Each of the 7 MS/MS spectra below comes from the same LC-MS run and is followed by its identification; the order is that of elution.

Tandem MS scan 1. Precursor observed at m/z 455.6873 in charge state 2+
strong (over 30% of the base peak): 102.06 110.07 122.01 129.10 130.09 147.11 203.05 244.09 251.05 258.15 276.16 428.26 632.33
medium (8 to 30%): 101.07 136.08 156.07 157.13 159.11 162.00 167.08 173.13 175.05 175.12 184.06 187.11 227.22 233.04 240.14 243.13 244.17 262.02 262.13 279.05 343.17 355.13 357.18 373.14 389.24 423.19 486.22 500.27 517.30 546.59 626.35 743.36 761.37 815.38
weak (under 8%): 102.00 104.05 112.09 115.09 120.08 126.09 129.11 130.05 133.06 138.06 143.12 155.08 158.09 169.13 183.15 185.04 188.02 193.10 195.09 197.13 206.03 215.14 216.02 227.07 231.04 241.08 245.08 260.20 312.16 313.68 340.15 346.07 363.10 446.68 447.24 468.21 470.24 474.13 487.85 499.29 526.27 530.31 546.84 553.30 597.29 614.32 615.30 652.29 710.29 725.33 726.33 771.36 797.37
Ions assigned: y5 (632.33), a2 (251.05), a1 (122.01), y1 (147.11), y1-H2O (129.10), imm. E (102.06), y2-H2O (258.15), y1-NH3 (130.09), y2 (276.16), y3 (389.24), y6 (761.37), y4-NH3 (500.27), b2 (279.05), int DQL (357.18), y4 (517.30), y6-H2O (743.36), int EDQ-H2O (355.13), imm. Q (101.07), int EDQL (486.22), int EDQ (373.14), y4-H2O (499.29), p-H2O²⁺ (446.68), y5-H2O (614.32), y5-NH3 (615.30)
Call: C[+45.9877]EDQLEK, 90%
Observed mass: 909.360 Da

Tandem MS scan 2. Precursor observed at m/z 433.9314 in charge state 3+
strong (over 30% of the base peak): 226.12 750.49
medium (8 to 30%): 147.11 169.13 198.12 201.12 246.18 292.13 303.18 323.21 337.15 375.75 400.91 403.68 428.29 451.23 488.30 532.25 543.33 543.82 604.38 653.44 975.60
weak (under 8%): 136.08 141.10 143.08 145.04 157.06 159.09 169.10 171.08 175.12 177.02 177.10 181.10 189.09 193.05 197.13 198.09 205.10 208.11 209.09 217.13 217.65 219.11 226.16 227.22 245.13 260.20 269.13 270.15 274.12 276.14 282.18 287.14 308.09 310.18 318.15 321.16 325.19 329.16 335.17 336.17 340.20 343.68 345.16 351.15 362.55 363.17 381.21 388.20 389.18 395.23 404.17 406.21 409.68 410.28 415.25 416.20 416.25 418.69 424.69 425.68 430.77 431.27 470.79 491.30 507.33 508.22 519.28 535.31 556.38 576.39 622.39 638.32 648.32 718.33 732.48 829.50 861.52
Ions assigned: y7 (750.49), y11³⁺ (400.91), y1 (147.11), y9²⁺ (488.30), y4 (428.29), y7²⁺ (375.75), y10-NH3²⁺ (543.82), y9 (975.60), int PPKPAL (604.38), y6 (653.44), int PPK (323.21), int PQPQ (451.23), a2 (169.13), y8-NH3²⁺ (431.27), b2 (197.13), int PAL (282.18), y2 (260.20), y8-NH3 (861.52), int PPKPA (491.30), b3 (325.19), int PKPAL (507.33), y4-H2O (410.28), y5 (556.38)
Call: VPQPQPPKPALK, 99%
Explained intensity: 42%
Observed mass: 1298.772 Da

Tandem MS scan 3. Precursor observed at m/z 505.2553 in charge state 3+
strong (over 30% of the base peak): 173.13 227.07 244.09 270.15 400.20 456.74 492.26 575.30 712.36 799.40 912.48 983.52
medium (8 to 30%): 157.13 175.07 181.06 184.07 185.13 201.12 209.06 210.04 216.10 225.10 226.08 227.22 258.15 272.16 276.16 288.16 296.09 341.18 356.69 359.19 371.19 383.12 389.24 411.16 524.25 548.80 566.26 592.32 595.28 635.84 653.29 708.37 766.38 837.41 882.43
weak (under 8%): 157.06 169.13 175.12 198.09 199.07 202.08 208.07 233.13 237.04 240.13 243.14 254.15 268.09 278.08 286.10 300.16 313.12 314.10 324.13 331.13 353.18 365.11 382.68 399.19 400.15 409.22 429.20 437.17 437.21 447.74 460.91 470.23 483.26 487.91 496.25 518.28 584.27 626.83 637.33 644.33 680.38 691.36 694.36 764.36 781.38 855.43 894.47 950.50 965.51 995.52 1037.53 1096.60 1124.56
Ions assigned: y7 (799.40), y9²⁺ (492.26), y9 (983.52), b2 (244.09), y8 (912.48), y5 (575.30), y6 (712.36), b2-NH3 (227.07), int SI-CO (173.13), y7²⁺ (400.20), y8²⁺ (456.74), int SI (201.12), y6²⁺ (356.69), y5²⁺ (288.16), int SSIA (359.19), int IA-CO (157.13), b2-H2O (226.08), int IA (185.13), y12²⁺ (635.84), int SIA (272.16), y10²⁺ (548.80), y3 (389.24), y2-H2O (258.15), int SS (175.07), y2 (276.16), y11²⁺ (592.32), int SH (225.10), a2 (216.10), int SHGE (411.16), y7-H2O (781.38), y13-NH3²⁺ (691.36), y9-H2O (965.51), b3 (331.13), y10 (1096.60), y4 (518.28), int SS-H2O (157.06), y12-H2O²⁺ (626.83), y9-H2O²⁺ (483.26), int HGEL (437.21), b3-H2O (313.12), int EL (243.14), int GEL (300.16), y8-H2O (894.47), b4-H2O (400.15), y8-H2O²⁺ (447.74), b9²⁺ (470.23), int ALSH (409.22), y6-H2O (694.36), b3-NH3 (314.10), int HGE (324.13), b6-H2O (584.27), int GELE (429.20), int SIA-H2O (254.15)
Call: DQSSIALSHGELEK, 99%
Explained intensity: 74%
Observed mass: 1512.744 Da

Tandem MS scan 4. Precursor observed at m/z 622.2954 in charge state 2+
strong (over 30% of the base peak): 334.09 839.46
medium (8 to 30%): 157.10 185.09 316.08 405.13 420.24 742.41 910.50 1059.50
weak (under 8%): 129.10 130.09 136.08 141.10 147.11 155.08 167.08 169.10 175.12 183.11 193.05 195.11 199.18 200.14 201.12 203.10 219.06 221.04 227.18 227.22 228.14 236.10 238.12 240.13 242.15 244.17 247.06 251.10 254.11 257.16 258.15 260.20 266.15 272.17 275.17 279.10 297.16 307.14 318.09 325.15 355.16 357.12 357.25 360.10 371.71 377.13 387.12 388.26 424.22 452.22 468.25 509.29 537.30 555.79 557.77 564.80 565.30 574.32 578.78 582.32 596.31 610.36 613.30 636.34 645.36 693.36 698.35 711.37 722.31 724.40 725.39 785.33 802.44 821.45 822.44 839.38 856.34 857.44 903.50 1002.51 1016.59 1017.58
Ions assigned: y8 (839.46), b3 (334.09), y7 (742.41), b2 (185.09), a2 (157.10), y8²⁺ (420.24), b4 (405.13), y9 (910.50), y10 (1059.50), b3-H2O (316.08), int PPAGEL (565.30), int PC[+45.9877] (247.06), y1-H2O (129.10), int PPAGE (452.22), int PC[+45.9877]A (318.09), a4 (377.13), y1 (147.11), y5 (574.32), y7²⁺ (371.71), y8-H2O (821.45), y6 (645.36), int PC[+45.9877]-CO (219.06), y1-NH3 (130.09), b4-H2O (387.12), y3 (388.26), y8-NH3 (822.44), y2-NH3 (258.15), int LQ (242.15), int AP-CO (141.10), int PAGE (355.16), int AP (169.10), int C[+45.9877]A (221.04), b2-H2O (167.08), int C[+45.9877]A-CO (193.05), int PAGELQ (596.31), y2 (275.17), int APP (266.15), int PAGEL (468.25), y7-H2O (724.40), y7-NH3 (725.39), int PP (195.11), b9 (856.34), y2-H2O (257.16), y11²⁺ (578.78)
Call: SPC[+45.9877]APPAGELQK, 90%
Observed mass: 1242.576 Da

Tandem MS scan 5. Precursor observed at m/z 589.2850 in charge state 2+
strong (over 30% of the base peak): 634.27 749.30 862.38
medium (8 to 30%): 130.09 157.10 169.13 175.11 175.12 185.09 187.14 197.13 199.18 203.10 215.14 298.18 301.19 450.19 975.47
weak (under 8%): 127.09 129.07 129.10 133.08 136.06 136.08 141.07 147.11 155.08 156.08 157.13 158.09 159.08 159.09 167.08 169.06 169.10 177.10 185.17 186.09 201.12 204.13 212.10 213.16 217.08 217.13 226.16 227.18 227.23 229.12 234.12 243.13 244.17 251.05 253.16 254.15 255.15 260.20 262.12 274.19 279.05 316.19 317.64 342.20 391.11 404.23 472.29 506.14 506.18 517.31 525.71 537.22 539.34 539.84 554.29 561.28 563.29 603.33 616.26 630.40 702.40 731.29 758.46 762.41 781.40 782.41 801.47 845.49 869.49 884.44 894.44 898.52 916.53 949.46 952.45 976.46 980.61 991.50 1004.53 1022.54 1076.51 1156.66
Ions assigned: y6 (634.27), y7 (749.30), y8 (862.38), y9 (975.47), a2 (175.11), b2-H2O (185.09), b3-H2O (298.18), y1-NH3 (130.09), b2 (203.10), int LL-CO (199.18), y3 (301.19), int TL-CO (187.14), y4 (450.19), int TL-H2O (197.13), int TL (215.14), y1-H2O (129.10), y2-H2O (226.16), y2 (244.17), y1 (147.11), y5 (537.22), int LL (227.18), y6-H2O (616.26), b3 (316.19), int LLD (342.20), int PSC[+45.9877]G (391.11), int LD-CO (201.12), int LD (229.12), int GP (155.08), y7-H2O (731.29), y10 (1076.51), int GP-CO (127.09), y6²⁺ (317.64)
Call: TTLLDPSC[+45.9877]GPK, 90%
Observed mass: 1176.555 Da

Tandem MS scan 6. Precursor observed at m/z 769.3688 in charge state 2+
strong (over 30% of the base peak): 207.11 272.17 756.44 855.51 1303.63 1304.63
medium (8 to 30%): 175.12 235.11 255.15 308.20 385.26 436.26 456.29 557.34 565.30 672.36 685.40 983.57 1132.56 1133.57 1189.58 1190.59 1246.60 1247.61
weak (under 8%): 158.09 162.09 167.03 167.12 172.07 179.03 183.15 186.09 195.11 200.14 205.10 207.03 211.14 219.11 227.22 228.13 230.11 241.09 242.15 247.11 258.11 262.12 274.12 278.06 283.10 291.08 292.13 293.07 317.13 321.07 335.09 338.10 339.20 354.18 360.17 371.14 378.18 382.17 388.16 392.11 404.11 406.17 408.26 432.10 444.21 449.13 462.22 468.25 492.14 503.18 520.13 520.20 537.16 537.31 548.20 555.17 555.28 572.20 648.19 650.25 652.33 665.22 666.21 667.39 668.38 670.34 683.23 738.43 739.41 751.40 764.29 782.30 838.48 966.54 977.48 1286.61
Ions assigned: y7 (756.44), a2 (207.11), y2 (272.17), y8 (855.51), y13 isotope (1304.63), y13 (1303.63), y6 (685.40), y5 (557.34), y9 (983.57), y4 (456.29), y3 (385.26), b2 (235.11), y10 isotope (1133.57), y11 isotope (1190.59), y10 (1132.56), y1 (175.12), y11 (1189.58), y12 isotope (1247.61), y2-NH3 (255.15), y12 (1246.60), int C[+45.9877]Q (278.06), y9-NH3 (966.54), b3 (292.13), int GGGC[+45.9877] (321.07), b3-H2O (274.12), y7-NH3 (739.41), int GC[+45.9877]Q (335.09), y13-NH3 (1286.61), int LP-CO (183.15), b7 (683.23), int GGG (172.07), b5-H2O (388.16), b7-H2O (665.22), y6-NH3 (668.38), int GGC[+45.9877]Q (392.11), b6-H2O (537.16), b8 (782.30), y6-H2O (667.39), b5 (406.17), int QV (228.13), int LP (211.14), y7-H2O (738.43), b8-H2O (764.29), a5 (378.18), int GC[+45.9877] (207.03), int GC[+45.9877]-CO (179.03), b6 (555.17), int QT (230.11), int QV-CO (200.14), int FG (205.10), int FGG (262.12), y8-NH3 (838.48), y1-NH3 (158.09)
Call: SFGGGC[+45.9877]QVAQTALPR, 90%
Observed mass: 1536.723 Da

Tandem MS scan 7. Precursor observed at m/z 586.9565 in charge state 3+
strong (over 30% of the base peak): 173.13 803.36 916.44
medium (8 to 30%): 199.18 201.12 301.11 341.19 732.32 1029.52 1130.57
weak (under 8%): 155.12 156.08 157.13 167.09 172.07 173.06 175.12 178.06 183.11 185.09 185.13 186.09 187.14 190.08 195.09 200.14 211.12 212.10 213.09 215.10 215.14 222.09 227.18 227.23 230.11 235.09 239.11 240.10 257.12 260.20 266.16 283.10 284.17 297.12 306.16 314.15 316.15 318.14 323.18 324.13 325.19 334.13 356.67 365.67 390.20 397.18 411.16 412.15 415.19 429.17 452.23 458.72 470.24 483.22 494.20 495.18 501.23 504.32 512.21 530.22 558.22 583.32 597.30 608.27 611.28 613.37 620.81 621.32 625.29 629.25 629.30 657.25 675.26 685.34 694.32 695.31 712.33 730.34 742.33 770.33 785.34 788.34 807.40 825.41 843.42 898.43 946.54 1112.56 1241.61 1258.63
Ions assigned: a2 (173.13), y8 (916.44), y7 (803.36), b2 (201.12), y6 (732.32), y10 (1130.57), y9 (1029.52), y3 (341.19), int II-CO (199.18), int DGQ (301.11), y4 (470.24), y2 (284.17), int GH (195.09), b7-H2O (712.33), int QT-H2O (212.10), y5 (583.32), int DGQQ (429.17), b7 (730.34), int DG (173.06), int GQ (186.09), int GH-CO (167.09), y11 (1258.63), y2-H2O (266.16), y7-H2O (785.34), b3 (316.15), int TI-CO (187.14), y11-NH3 (1241.61), int QT (230.11), y8-H2O (898.43), int EGH (324.13), int TI (215.14), y4-H2O (452.23), int II (227.18), b8-H2O (825.41), b5 (501.23), int GQQ (314.15), b6-H2O (611.28), int IA-CO (157.13), y3-H2O (323.18), int IAC[+45.9877] (334.13), y8²⁺ (458.72), y10-H2O (1112.56), int QQ (257.12), int IA (185.13), b2-H2O (183.11), b5-H2O (483.22), y11-H2O²⁺ (620.81), y12-NH3²⁺ (685.34), int VD (215.10), int GQQT (415.19), b8 (843.42)
Call: TVDGQQTIIAC[+45.9877]IEGHK, 90%
Observed mass: 1757.848 Da

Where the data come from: The specimen is from Danio rerio. Proteolysis: trypsin. Fragmentation type: HCD.